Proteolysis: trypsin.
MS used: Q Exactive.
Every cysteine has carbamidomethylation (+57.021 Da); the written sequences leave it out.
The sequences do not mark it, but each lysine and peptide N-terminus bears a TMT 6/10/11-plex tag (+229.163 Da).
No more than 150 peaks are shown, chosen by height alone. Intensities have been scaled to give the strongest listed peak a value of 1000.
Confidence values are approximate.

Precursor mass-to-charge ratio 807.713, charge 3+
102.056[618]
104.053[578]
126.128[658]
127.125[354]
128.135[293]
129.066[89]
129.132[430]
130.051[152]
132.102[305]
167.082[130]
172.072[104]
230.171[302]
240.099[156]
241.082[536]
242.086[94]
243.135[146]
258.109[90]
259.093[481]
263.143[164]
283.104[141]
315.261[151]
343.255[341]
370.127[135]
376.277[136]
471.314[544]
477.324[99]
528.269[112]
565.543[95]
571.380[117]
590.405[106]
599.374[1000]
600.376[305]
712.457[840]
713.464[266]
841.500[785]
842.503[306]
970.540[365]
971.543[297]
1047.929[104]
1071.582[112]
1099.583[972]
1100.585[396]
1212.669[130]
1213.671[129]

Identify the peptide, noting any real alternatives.
1. IQQLEEELEEEQGNMEML 99%

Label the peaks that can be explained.
132.102	y1
263.143	y2
343.255	b1
471.314	b2
599.374	b3
712.457	b4
841.500	b5
970.540	b6
1099.583	b7
1212.669	b8
315.261	a1
571.380	a3
172.072	GN internal
240.099	EQ-H2O internal
241.082	EE-H2O internal
243.135	LE internal
258.109	EQ internal
259.093	EE internal
102.056	E immonium
104.053	M immonium
230.171	tag ion
126.128	reporter
127.125	reporter
128.135	reporter
129.132	reporter
242.086	EE-H2O internal 13C
600.376	b3 13C
713.464	b4 13C
842.503	b5 13C
971.543	b6 13C
1100.585	b7 13C
1213.671	b8 13C

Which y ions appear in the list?
y1 and y2.

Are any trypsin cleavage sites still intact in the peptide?
The peptide contains none.

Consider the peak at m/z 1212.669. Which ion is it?
At m/z 1212.669: b8, corresponding to the first 8 residues (IQQLEEEL), charge 1+.

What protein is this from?
Myosin-11a isoform X1 (myh11a, A0A8M9QFE6), residues 1745 to 1762.